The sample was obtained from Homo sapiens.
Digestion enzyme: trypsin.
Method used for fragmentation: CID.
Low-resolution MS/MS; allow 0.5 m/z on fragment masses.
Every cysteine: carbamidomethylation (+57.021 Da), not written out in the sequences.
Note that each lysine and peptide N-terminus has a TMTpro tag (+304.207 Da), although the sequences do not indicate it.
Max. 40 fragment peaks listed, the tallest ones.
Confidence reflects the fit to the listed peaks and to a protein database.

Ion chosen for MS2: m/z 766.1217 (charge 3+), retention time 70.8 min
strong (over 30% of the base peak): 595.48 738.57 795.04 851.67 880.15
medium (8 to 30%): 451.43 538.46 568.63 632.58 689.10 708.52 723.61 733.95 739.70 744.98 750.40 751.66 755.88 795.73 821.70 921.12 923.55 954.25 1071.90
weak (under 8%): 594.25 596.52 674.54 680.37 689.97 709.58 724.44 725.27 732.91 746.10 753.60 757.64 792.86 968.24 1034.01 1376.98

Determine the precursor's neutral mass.
M = (m/z − 1.00728) × 3 = 2295.343 Da.

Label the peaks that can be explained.
y(1) +K: 451.43
y(2) +S: 538.46
y(3) +G: 595.48
y(4) +I: 708.52
y(5) +L: 821.70
b(7)++: 568.63
b(8)++ +Q: 632.58
b(9) +I: 1376.98
b(9)++: 689.10
b(10)++ +V: 738.57
b(11)++ +L: 795.04
b(12)++ +I: 851.67
b(13)++ +G: 880.15
b(14)++ +S: 923.55
y(11)-H2O++: 744.98
y(3) isotope: 596.52
y(4) isotope: 709.58

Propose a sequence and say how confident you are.
ISREESEQIVLIGSK (secure, 99%)

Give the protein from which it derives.
Tyrosine-protein kinase SYK (SYK, P43405), residues 173 to 187.

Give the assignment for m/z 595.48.
The ion observed at m/z 595.48 is y(3). It represents the last 3 residues (GSK), charge 1+.